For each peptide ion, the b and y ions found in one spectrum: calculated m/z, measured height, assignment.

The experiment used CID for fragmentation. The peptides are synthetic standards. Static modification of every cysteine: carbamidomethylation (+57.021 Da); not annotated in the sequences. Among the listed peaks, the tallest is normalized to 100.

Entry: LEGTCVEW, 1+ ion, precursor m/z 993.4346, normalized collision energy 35
m_z: 300.155 | abundance: 1 | ann: b3 / m_z: 334.140 | abundance: 2 | ann: y2 / m_z: 401.203 | abundance: 1 | ann: b4 / m_z: 433.208 | abundance: 2 | ann: y3 / m_z: 561.234 | abundance: 7 | ann: b5 / m_z: 593.239 | abundance: 9 | ann: y4 /
m_z: 660.302 | abundance: 48 | ann: b6 / m_z: 751.308 | abundance: 22 | ann: y6 / m_z: 789.345 | abundance: 100 | ann: b7 / m_z: 880.351 | abundance: 5 | ann: y7

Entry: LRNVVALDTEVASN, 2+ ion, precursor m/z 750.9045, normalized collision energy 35
m_z: 220.093 | abundance: 2 | ann: y2 / m_z: 270.192 | abundance: 1 | ann: b2 / m_z: 291.130 | abundance: 9 | ann: y3 / m_z: 384.235 | abundance: 3 | ann: b3 / m_z: 390.198 | abundance: 8 | ann: y4 / m_z: 483.304 | abundance: 11 | ann: b4 /
m_z: 491.788 | abundance: 3 | ann: b9^2 / m_z: 519.241 | abundance: 4 | ann: y5 / m_z: 556.309 | abundance: 20 | ann: b10^2 / m_z: 582.372 | abundance: 64 | ann: b5 / m_z: 605.843 | abundance: 18 | ann: b11^2 / m_z: 620.289 | abundance: 11 | ann: y6 /
m_z: 641.362 | abundance: 44 | ann: b12^2 / m_z: 653.409 | abundance: 31 | ann: b6 / m_z: 684.878 | abundance: 74 | ann: b13^2 / m_z: 694.362 | abundance: 2 | ann: y13^2 / m_z: 735.316 | abundance: 13 | ann: y7 / m_z: 766.493 | abundance: 100 | ann: b7 /
m_z: 848.400 | abundance: 12 | ann: y8 / m_z: 881.520 | abundance: 28 | ann: b8 / m_z: 919.437 | abundance: 20 | ann: y9 / m_z: 982.568 | abundance: 15 | ann: b9 / m_z: 1018.505 | abundance: 5 | ann: y10 / m_z: 1111.611 | abundance: 43 | ann: b10 /
m_z: 1210.679 | abundance: 58 | ann: b11 / m_z: 1231.616 | abundance: 1 | ann: y12 / m_z: 1281.716 | abundance: 24 | ann: b12 / m_z: 1368.748 | abundance: 1 | ann: b13

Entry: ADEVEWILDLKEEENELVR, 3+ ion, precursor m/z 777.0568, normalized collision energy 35
m_z: 316.114 | abundance: 8 | ann: b3 / m_z: 387.271 | abundance: 5 | ann: y3 / m_z: 415.182 | abundance: 7 | ann: b4 / m_z: 516.314 | abundance: 3 | ann: y4 / m_z: 544.225 | abundance: 7 | ann: b5 / m_z: 573.293 | abundance: 7 | ann: y9^2 /
m_z: 630.357 | abundance: 19 | ann: y5 / m_z: 656.843 | abundance: 1 | ann: b11^2 / m_z: 687.349 | abundance: 33 | ann: y11^2 / m_z: 721.364 | abundance: 4 | ann: b12^2 / m_z: 730.304 | abundance: 10 | ann: b6 / m_z: 743.891 | abundance: 34 | ann: y12^2 /
m_z: 759.400 | abundance: 14 | ann: y6 / m_z: 800.433 | abundance: 29 | ann: y13^2 / m_z: 843.388 | abundance: 8 | ann: b7 / m_z: 850.407 | abundance: 2 | ann: b14^2 / m_z: 888.442 | abundance: 4 | ann: y7 / m_z: 893.473 | abundance: 63 | ann: y14^2 /
m_z: 907.428 | abundance: 1 | ann: b15^2 / m_z: 956.472 | abundance: 9 | ann: b8 / m_z: 957.994 | abundance: 100 | ann: y15^2 / m_z: 971.949 | abundance: 2 | ann: b16^2 / m_z: 1007.528 | abundance: 36 | ann: y16^2 / m_z: 1017.485 | abundance: 7 | ann: y8 /
m_z: 1028.491 | abundance: 3 | ann: b17^2 / m_z: 1071.499 | abundance: 16 | ann: b9 / m_z: 1078.026 | abundance: 2 | ann: b18^2 / m_z: 1129.563 | abundance: 3 | ann: y18^2 / m_z: 1184.583 | abundance: 4 | ann: b10

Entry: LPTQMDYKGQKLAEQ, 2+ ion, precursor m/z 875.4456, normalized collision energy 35
m_z: 312.192 | abundance: 1 | ann: b3 / m_z: 347.156 | abundance: 2 | ann: y3 / m_z: 440.250 | abundance: 5 | ann: b4 / m_z: 460.240 | abundance: 4 | ann: y4 / m_z: 571.291 | abundance: 5 | ann: b5 / m_z: 581.782 | abundance: 1 | ann: b10^2 /
m_z: 588.335 | abundance: 11 | ann: y5 / m_z: 590.304 | abundance: 2 | ann: y10^2 / m_z: 645.829 | abundance: 8 | ann: b11^2 / m_z: 686.318 | abundance: 24 | ann: b6 / m_z: 702.371 | abundance: 23 | ann: b12^2 / m_z: 716.394 | abundance: 1 | ann: y6 /
m_z: 719.853 | abundance: 4 | ann: y12^2 / m_z: 737.890 | abundance: 34 | ann: b13^2 / m_z: 770.377 | abundance: 21 | ann: y13^2 / m_z: 773.415 | abundance: 20 | ann: y7 / m_z: 802.411 | abundance: 100 | ann: b14^2 / m_z: 818.904 | abundance: 30 | ann: y14^2 /
m_z: 849.381 | abundance: 5 | ann: b7 / m_z: 901.510 | abundance: 9 | ann: y8 / m_z: 977.476 | abundance: 14 | ann: b8 / m_z: 1034.498 | abundance: 6 | ann: b9 / m_z: 1064.573 | abundance: 26 | ann: y9 / m_z: 1162.556 | abundance: 13 | ann: b10 /
m_z: 1179.600 | abundance: 13 | ann: y10 / m_z: 1290.651 | abundance: 10 | ann: b11 / m_z: 1310.641 | abundance: 8 | ann: y11 / m_z: 1403.735 | abundance: 5 | ann: b12 / m_z: 1438.699 | abundance: 2 | ann: y12 / m_z: 1474.772 | abundance: 5 | ann: b13 /
m_z: 1539.747 | abundance: 3 | ann: y13

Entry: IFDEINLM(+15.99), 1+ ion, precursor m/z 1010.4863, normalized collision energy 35
m_z: 376.187 | abundance: 5 | ann: b3 / m_z: 393.180 | abundance: 15 | ann: y3 / m_z: 505.229 | abundance: 15 | ann: b4 / m_z: 506.264 | abundance: 10 | ann: y4 / m_z: 618.313 | abundance: 17 | ann: b5 / m_z: 635.307 | abundance: 3 | ann: y5 /
m_z: 732.356 | abundance: 44 | ann: b6 / m_z: 750.334 | abundance: 5 | ann: y6 / m_z: 845.440 | abundance: 100 | ann: b7 / m_z: 897.402 | abundance: 1 | ann: y7

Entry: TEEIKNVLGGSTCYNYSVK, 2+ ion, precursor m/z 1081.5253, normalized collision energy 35
m_z: 333.213 | abundance: 3 | ann: y3 / m_z: 360.140 | abundance: 9 | ann: b3 / m_z: 473.224 | abundance: 9 | ann: b4 / m_z: 492.772 | abundance: 1 | ann: b9^2 / m_z: 496.277 | abundance: 5 | ann: y4 / m_z: 521.282 | abundance: 2 | ann: b10^2 /
m_z: 589.761 | abundance: 2 | ann: y10^2 / m_z: 601.319 | abundance: 5 | ann: b5 / m_z: 610.320 | abundance: 8 | ann: y5 / m_z: 618.272 | abundance: 2 | ann: y11^2 / m_z: 695.338 | abundance: 1 | ann: b13^2 / m_z: 715.362 | abundance: 11 | ann: b6 /
m_z: 724.348 | abundance: 1 | ann: y13^2 / m_z: 773.383 | abundance: 7 | ann: y6 / m_z: 776.869 | abundance: 3 | ann: b14^2 / m_z: 781.369 | abundance: 2 | ann: y14^2 / m_z: 814.430 | abundance: 24 | ann: b7 / m_z: 845.417 | abundance: 17 | ann: y15^2 /
m_z: 901.959 | abundance: 19 | ann: y16^2 / m_z: 915.422 | abundance: 4 | ann: b16^2 / m_z: 927.515 | abundance: 29 | ann: b8 / m_z: 933.413 | abundance: 10 | ann: y7 / m_z: 958.938 | abundance: 2 | ann: b17^2 / m_z: 966.480 | abundance: 23 | ann: y17^2 /
m_z: 984.536 | abundance: 11 | ann: b9 / m_z: 1008.473 | abundance: 4 | ann: b18^2 / m_z: 1031.001 | abundance: 3 | ann: y18^2 / m_z: 1034.461 | abundance: 18 | ann: y8 / m_z: 1041.557 | abundance: 9 | ann: b10 / m_z: 1121.493 | abundance: 9 | ann: y9 /
m_z: 1128.589 | abundance: 5 | ann: b11 / m_z: 1178.515 | abundance: 24 | ann: y10 / m_z: 1229.637 | abundance: 3 | ann: b12 / m_z: 1235.536 | abundance: 100 | ann: y11 / m_z: 1348.620 | abundance: 75 | ann: y12 / m_z: 1389.668 | abundance: 2 | ann: b13 /
m_z: 1447.689 | abundance: 20 | ann: y13 / m_z: 1552.731 | abundance: 2 | ann: b14 / m_z: 1561.732 | abundance: 41 | ann: y14 / m_z: 1666.774 | abundance: 2 | ann: b15 / m_z: 1689.827 | abundance: 10 | ann: y15 / m_z: 1802.911 | abundance: 1 | ann: y16 /
m_z: 1829.837 | abundance: 4 | ann: b16 / m_z: 1916.870 | abundance: 1 | ann: b17

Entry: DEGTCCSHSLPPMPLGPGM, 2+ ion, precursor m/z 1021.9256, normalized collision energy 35
m_z: 304.133 | abundance: 2 | ann: y3 / m_z: 361.154 | abundance: 4 | ann: y4 / m_z: 571.291 | abundance: 24 | ann: y6 / m_z: 671.264 | abundance: 4 | ann: b12^2 / m_z: 702.331 | abundance: 1 | ann: y7 / m_z: 723.207 | abundance: 2 | ann: b6 /
m_z: 740.841 | abundance: 5 | ann: y14^2 / m_z: 785.310 | abundance: 2 | ann: b14^2 / m_z: 799.384 | abundance: 5 | ann: y8 / m_z: 810.239 | abundance: 1 | ann: b7 / m_z: 841.852 | abundance: 2 | ann: b15^2 / m_z: 870.363 | abundance: 3 | ann: b16^2 /
m_z: 871.380 | abundance: 3 | ann: y16^2 / m_z: 896.437 | abundance: 100 | ann: y9 / m_z: 899.891 | abundance: 3 | ann: y17^2 / m_z: 918.889 | abundance: 2 | ann: b17^2 / m_z: 947.298 | abundance: 11 | ann: b8 / m_z: 964.412 | abundance: 5 | ann: y18^2 /
m_z: 1009.521 | abundance: 1 | ann: y10 / m_z: 1034.330 | abundance: 2 | ann: b9 / m_z: 1147.414 | abundance: 78 | ann: b10 / m_z: 1233.612 | abundance: 1 | ann: y12 / m_z: 1244.467 | abundance: 4 | ann: b11 / m_z: 1320.644 | abundance: 1 | ann: y13 /
m_z: 1472.560 | abundance: 32 | ann: b13 / m_z: 1682.697 | abundance: 7 | ann: b15 / m_z: 1739.719 | abundance: 5 | ann: b16

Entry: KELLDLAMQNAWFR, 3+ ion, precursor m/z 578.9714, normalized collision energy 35
m_z: 175.119 | abundance: 8 | ann: y1 / m_z: 242.660 | abundance: 5 | ann: b4^2 / m_z: 258.145 | abundance: 4 | ann: b2 / m_z: 300.174 | abundance: 3 | ann: b5^2 / m_z: 322.187 | abundance: 40 | ann: y2 / m_z: 347.177 | abundance: 8 | ann: y5^2 /
m_z: 356.716 | abundance: 5 | ann: b6^2 / m_z: 371.229 | abundance: 4 | ann: b3 / m_z: 392.234 | abundance: 16 | ann: b7^2 / m_z: 411.206 | abundance: 30 | ann: y6^2 / m_z: 457.754 | abundance: 23 | ann: b8^2 / m_z: 476.727 | abundance: 32 | ann: y7^2 /
m_z: 484.313 | abundance: 27 | ann: b4 / m_z: 508.267 | abundance: 93 | ann: y3 / m_z: 512.245 | abundance: 23 | ann: y8^2 / m_z: 521.784 | abundance: 53 | ann: b9^2 / m_z: 568.787 | abundance: 9 | ann: y9^2 / m_z: 599.340 | abundance: 16 | ann: b5 /
m_z: 614.324 | abundance: 100 | ann: b11^2 / m_z: 626.301 | abundance: 13 | ann: y10^2 / m_z: 682.843 | abundance: 3 | ann: y11^2 / m_z: 693.347 | abundance: 65 | ann: y5 / m_z: 707.363 | abundance: 32 | ann: b12^2 / m_z: 712.424 | abundance: 33 | ann: b6 /
m_z: 739.385 | abundance: 4 | ann: y12^2 / m_z: 780.898 | abundance: 30 | ann: b13^2 / m_z: 783.461 | abundance: 88 | ann: b7 / m_z: 803.906 | abundance: 11 | ann: y13^2 / m_z: 821.405 | abundance: 38 | ann: y6 / m_z: 914.502 | abundance: 27 | ann: b8 /
m_z: 952.446 | abundance: 11 | ann: y7 / m_z: 1023.483 | abundance: 1 | ann: y8 / m_z: 1042.560 | abundance: 5 | ann: b9

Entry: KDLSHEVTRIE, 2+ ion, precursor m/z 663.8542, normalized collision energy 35
m_z: 244.129 | abundance: 11 | ann: b2 / m_z: 261.145 | abundance: 4 | ann: y2 / m_z: 355.677 | abundance: 2 | ann: b6^2 / m_z: 357.213 | abundance: 11 | ann: b3 / m_z: 417.246 | abundance: 16 | ann: y3 / m_z: 442.235 | abundance: 37 | ann: y7^2 /
m_z: 444.245 | abundance: 8 | ann: b4 / m_z: 485.751 | abundance: 23 | ann: y8^2 / m_z: 518.293 | abundance: 46 | ann: y4 / m_z: 533.786 | abundance: 63 | ann: b9^2 / m_z: 542.293 | abundance: 44 | ann: y9^2 / m_z: 581.304 | abundance: 38 | ann: b5 /
m_z: 590.328 | abundance: 51 | ann: b10^2 / m_z: 599.807 | abundance: 100 | ann: y10^2 / m_z: 617.362 | abundance: 74 | ann: y5 / m_z: 710.347 | abundance: 26 | ann: b6 / m_z: 746.404 | abundance: 93 | ann: y6 / m_z: 809.415 | abundance: 20 | ann: b7 /
m_z: 883.463 | abundance: 82 | ann: y7 / m_z: 910.463 | abundance: 8 | ann: b8 / m_z: 970.495 | abundance: 63 | ann: y8 / m_z: 1066.564 | abundance: 5 | ann: b9 / m_z: 1083.579 | abundance: 43 | ann: y9 / m_z: 1179.648 | abundance: 1 | ann: b10 /
m_z: 1198.606 | abundance: 24 | ann: y10

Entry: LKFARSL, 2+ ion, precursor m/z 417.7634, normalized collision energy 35
m_z: 242.186 | abundance: 20 | ann: b2 / m_z: 352.216 | abundance: 4 | ann: b6^2 / m_z: 361.221 | abundance: 22 | ann: y6^2 / m_z: 375.235 | abundance: 2 | ann: y3 / m_z: 389.255 | abundance: 6 | ann: b3 / m_z: 446.272 | abundance: 12 | ann: y4 /
m_z: 593.341 | abundance: 100 | ann: y5 / m_z: 616.393 | abundance: 1 | ann: b5 / m_z: 703.425 | abundance: 1 | ann: b6 / m_z: 721.436 | abundance: 2 | ann: y6

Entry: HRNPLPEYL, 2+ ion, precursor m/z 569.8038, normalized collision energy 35
m_z: 294.167 | abundance: 6 | ann: b2 / m_z: 295.165 | abundance: 15 | ann: y2 / m_z: 309.677 | abundance: 4 | ann: b5^2 / m_z: 358.204 | abundance: 4 | ann: b6^2 / m_z: 408.210 | abundance: 5 | ann: b3 / m_z: 422.725 | abundance: 29 | ann: b7^2 /
m_z: 504.257 | abundance: 83 | ann: b8^2 / m_z: 521.261 | abundance: 55 | ann: y4 / m_z: 618.347 | abundance: 100 | ann: b5 / m_z: 634.345 | abundance: 1 | ann: y5 / m_z: 715.400 | abundance: 3 | ann: b6 / m_z: 731.397 | abundance: 4 | ann: y6 /
m_z: 844.442 | abundance: 15 | ann: b7 / m_z: 845.440 | abundance: 8 | ann: y7 / m_z: 1001.541 | abundance: 2 | ann: y8 / m_z: 1007.506 | abundance: 1 | ann: b8

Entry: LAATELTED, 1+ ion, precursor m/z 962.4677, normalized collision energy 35
m_z: 357.213 | abundance: 3 | ann: b4 / m_z: 477.219 | abundance: 5 | ann: y4 / m_z: 486.256 | abundance: 13 | ann: b5 / m_z: 599.340 | abundance: 45 | ann: b6 / m_z: 606.262 | abundance: 9 | ann: y5 / m_z: 700.388 | abundance: 32 | ann: b7 /
m_z: 707.309 | abundance: 14 | ann: y6 / m_z: 778.346 | abundance: 24 | ann: y7 / m_z: 829.430 | abundance: 100 | ann: b8 / m_z: 849.384 | abundance: 3 | ann: y8

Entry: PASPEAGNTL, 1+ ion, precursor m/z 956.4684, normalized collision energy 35
m_z: 475.251 | abundance: 5 | ann: y5 / m_z: 482.225 | abundance: 14 | ann: b5 / m_z: 553.262 | abundance: 18 | ann: b6 / m_z: 604.294 | abundance: 2 | ann: y6 / m_z: 610.283 | abundance: 9 | ann: b7 / m_z: 701.346 | abundance: 100 | ann: y7 /
m_z: 724.326 | abundance: 21 | ann: b8 / m_z: 788.378 | abundance: 42 | ann: y8 / m_z: 825.374 | abundance: 17 | ann: b9 / m_z: 859.416 | abundance: 2 | ann: y9

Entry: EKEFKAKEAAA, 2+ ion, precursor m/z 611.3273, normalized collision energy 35
m_z: 280.656 | abundance: 3 | ann: y6^2 / m_z: 361.172 | abundance: 6 | ann: y4 / m_z: 387.187 | abundance: 18 | ann: b3 / m_z: 418.237 | abundance: 3 | ann: y8^2 / m_z: 489.267 | abundance: 24 | ann: y5 / m_z: 531.285 | abundance: 56 | ann: b9^2 /
m_z: 534.256 | abundance: 38 | ann: b4 / m_z: 546.806 | abundance: 24 | ann: y10^2 / m_z: 560.304 | abundance: 68 | ann: y6 / m_z: 566.803 | abundance: 100 | ann: b10^2 / m_z: 662.351 | abundance: 26 | ann: b5 / m_z: 688.399 | abundance: 9 | ann: y7 /
m_z: 733.388 | abundance: 9 | ann: b6 / m_z: 835.467 | abundance: 29 | ann: y8 / m_z: 964.510 | abundance: 29 | ann: y9 / m_z: 990.525 | abundance: 6 | ann: b8 / m_z: 1061.563 | abundance: 12 | ann: b9